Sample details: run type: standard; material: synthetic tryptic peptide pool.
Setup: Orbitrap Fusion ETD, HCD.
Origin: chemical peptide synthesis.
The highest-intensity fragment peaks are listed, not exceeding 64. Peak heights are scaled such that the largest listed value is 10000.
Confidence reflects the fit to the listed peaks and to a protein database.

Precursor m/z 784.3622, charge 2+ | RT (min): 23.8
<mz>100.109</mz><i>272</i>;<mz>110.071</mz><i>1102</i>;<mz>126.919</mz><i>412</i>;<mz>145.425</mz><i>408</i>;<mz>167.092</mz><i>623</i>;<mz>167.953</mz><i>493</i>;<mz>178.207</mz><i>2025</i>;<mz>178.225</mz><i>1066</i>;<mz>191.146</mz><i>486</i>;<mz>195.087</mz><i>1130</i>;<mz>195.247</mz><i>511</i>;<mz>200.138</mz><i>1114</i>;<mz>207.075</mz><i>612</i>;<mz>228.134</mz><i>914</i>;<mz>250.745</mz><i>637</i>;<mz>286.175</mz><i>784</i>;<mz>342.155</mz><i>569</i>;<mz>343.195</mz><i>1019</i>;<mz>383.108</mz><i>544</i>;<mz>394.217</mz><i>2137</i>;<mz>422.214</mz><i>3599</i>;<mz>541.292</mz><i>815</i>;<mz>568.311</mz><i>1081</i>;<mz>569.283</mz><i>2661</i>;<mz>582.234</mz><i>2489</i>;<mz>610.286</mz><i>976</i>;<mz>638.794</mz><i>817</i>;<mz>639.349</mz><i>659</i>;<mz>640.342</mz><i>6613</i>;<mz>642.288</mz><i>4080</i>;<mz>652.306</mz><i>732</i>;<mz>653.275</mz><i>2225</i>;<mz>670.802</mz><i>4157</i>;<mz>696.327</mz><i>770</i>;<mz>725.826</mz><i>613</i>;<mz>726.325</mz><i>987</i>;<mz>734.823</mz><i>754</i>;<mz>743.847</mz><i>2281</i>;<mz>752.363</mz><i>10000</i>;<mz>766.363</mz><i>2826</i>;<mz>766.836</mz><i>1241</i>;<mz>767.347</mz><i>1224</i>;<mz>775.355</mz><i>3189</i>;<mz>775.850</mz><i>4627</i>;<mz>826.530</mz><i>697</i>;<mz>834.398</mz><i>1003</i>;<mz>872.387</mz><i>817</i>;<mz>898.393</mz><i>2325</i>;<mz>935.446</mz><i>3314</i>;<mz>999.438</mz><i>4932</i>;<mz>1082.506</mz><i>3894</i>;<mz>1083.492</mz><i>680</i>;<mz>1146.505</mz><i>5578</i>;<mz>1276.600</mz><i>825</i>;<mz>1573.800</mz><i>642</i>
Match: NLGHFTSDTSSRM[Oxidation]V (prob. 99%)
Matched intensity: 66%
Bonds covered: 8 of 13
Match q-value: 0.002
Cleavage: one end was not made by the enzyme
Ions assigned: 110.07 -> imm. H; 167.09 -> int. GH-CO; 195.09 -> int. GH; 200.14 -> a2; 228.13 -> b2; 342.16 -> int. GHF; 394.22 -> a4; 422.21 -> b4; 541.29 -> a5; 569.28 -> b5; 610.29 -> y11-CH4SO²⁺; 642.29 -> y11²⁺; 652.31 -> b12²⁺; 670.80 -> y12²⁺; 696.33 -> y6; 725.83 -> b13²⁺; 726.33 -> b13²⁺ M+1; 752.36 -> parent-CH4SO²⁺; 775.36 -> parent-H2O²⁺; 775.85 -> parent-NH3²⁺; 834.40 -> y8-CH4SO; 872.39 -> b8; 898.39 -> y8; 935.45 -> y9-CH4SO; 999.44 -> y9; 1082.51 -> y10-CH4SO; 1146.51 -> y10